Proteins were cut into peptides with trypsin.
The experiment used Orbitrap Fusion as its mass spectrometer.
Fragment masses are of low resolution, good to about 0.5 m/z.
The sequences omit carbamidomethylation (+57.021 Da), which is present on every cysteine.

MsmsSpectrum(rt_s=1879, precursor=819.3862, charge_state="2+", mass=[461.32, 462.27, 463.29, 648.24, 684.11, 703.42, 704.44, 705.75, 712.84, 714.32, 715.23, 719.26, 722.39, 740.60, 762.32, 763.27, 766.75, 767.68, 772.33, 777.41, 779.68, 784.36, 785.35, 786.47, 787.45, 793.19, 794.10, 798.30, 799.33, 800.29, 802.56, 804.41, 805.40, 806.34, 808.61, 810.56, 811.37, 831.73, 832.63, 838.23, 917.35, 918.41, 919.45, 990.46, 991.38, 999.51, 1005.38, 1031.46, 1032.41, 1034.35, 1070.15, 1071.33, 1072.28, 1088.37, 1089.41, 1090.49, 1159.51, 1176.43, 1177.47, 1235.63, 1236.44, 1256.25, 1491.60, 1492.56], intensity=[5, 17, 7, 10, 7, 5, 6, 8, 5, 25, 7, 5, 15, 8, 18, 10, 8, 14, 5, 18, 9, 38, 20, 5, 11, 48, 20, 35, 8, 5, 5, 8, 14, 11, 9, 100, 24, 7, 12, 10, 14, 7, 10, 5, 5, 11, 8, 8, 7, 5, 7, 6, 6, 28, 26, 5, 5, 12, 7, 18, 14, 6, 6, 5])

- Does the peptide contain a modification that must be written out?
  No reportable modification.

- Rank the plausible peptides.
  1. ASIMFGNTPAGEWEK, high

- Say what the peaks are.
  462.27 y3, 463.29 y3 13C, 648.24 y5, 703.42 b7-18, 719.26 y6, 740.60 y13(2+), 784.36 y14(2+), 798.30 y7-18, 804.41 b8-18, 805.40 b8-17, 810.56 precursor-18(2+), 917.35 y8, 918.41 y8 13C, 919.45 b9, 990.46 b10, 1031.46 y9, 1088.37 y10, 1159.51 b12-17, 1176.43 b12, 1177.47 b12 13C, 1235.63 y11, 1236.44 y11 13C, 1491.60 b14, 1492.56 b14 13C

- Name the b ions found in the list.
  b9, b10, b12 and b14.

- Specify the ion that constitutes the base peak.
  At m/z 810.56 the ion is precursor-18(2+), which denotes the whole peptide after loss of water.

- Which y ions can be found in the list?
  y3, y5, y6, y8, y9, y10, y11, y13 and y14.